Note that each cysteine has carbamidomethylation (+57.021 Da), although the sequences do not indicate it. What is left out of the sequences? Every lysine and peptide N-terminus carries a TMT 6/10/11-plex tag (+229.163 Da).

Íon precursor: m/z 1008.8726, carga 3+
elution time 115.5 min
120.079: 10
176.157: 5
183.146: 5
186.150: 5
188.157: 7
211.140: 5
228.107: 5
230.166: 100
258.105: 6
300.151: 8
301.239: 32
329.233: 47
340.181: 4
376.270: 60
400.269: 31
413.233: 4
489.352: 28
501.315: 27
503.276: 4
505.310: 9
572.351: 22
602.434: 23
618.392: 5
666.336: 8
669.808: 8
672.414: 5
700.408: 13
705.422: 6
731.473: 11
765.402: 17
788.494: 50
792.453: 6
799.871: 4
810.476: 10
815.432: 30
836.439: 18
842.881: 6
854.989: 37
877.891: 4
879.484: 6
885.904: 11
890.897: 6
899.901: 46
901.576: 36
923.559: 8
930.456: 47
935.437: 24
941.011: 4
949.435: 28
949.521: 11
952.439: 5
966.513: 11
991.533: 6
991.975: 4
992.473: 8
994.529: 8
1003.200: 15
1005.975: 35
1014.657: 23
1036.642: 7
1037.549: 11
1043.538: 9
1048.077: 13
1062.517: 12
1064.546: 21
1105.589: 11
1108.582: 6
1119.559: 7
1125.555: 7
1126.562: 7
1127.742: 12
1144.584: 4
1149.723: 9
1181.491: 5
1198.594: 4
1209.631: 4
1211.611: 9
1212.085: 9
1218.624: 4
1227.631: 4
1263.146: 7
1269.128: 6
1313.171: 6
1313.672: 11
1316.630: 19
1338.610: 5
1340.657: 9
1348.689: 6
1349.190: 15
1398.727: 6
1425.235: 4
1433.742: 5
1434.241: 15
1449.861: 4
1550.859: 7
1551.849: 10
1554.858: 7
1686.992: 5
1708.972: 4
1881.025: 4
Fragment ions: -
ID: unknown

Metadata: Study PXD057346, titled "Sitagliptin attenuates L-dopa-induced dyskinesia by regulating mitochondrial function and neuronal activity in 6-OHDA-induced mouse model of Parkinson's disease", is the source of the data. Derived from Mus musculus. Striatal proteins digested on S-Trap with trypsin/LysC, TMT 11-plex labelled, pooled, high-pH reversed-phase fractionated into 24 fractions; nanoLC on C18 with Orbitrap Exploris 240 plus FAIMS Pro (CV -45/-60), HCD MS/MS. Recorded for this sample: run type: fraction series; material: striatum; mixed conditions: vehicle + L-dopa and sitagliptin + L-dopa; fraction: fraction 03. The proteins underwent trypsin digestion. Spectra were recorded on Orbitrap Exploris 240 using HCD fragmentation.